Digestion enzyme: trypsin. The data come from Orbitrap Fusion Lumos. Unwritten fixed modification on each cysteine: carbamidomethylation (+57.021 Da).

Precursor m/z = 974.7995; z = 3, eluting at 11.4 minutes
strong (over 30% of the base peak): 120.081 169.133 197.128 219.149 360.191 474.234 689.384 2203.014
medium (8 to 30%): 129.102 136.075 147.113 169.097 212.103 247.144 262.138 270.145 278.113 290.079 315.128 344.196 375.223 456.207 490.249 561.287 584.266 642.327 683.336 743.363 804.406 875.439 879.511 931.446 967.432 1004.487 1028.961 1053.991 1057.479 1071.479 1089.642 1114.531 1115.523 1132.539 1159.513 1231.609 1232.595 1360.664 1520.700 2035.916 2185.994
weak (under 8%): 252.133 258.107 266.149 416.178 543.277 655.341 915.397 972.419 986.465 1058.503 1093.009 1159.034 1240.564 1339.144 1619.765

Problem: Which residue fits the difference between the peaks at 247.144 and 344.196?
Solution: The two peaks differ by 97.052; this matches proline (P), residue mass 97.053.

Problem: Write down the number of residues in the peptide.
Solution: 26 amino acid residues.

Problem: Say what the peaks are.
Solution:
120.08	immonium F
129.10	y1-H2O
136.08	immonium Y
147.11	y1
169.10	internal PA
169.13	internal PV-CO
197.13	internal PV
212.10	internal NP
219.15	a2
247.14	b2
252.13	internal PAT-H2O
258.11	internal EQ
262.14	y2
270.15	internal PAT
278.11	internal YN
290.08	internal CE
315.13	internal GEQ
344.20	b3
360.19	internal PVY
375.22	y3
416.18	internal TGEQ
456.21	internal PATGE
474.23	internal PVYN
490.25	y4
543.28	y5-H2O
561.29	y5
584.27	internal PATGEQ
642.33	internal PVYNPA
689.38	y6
804.41	y7
875.44	y8
967.43	y17(2+)
986.47	y9-H2O
1004.49	y9
1093.01	y20-H2O(2+)
1114.53	y10-H2O
1115.52	y10-NH3
1132.54	y10
1159.03	y21(2+)
1231.61	y11
1240.56	y22(2+)
1360.66	y12
1520.70	y13
1619.77	y14
2185.99	y20-NH3
2203.01	y20

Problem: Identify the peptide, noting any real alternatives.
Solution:
1. VFPVYNPATGEQVCEVQEADKADIDK | 99%

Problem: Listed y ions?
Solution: y1, y2, y3, y4, y5, y6, y7, y8, y9, y10, y11, y12, y13, y14, y17, y20, y21 and y22.

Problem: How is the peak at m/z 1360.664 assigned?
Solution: m/z 1360.664 is y12: the last 12 residues (EVQEADKADIDK), charge 1+.

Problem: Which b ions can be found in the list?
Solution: b2 and b3.

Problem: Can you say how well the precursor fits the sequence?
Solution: The theoretical value, m/z 974.7990, yields a relative error of +0.5 ppm.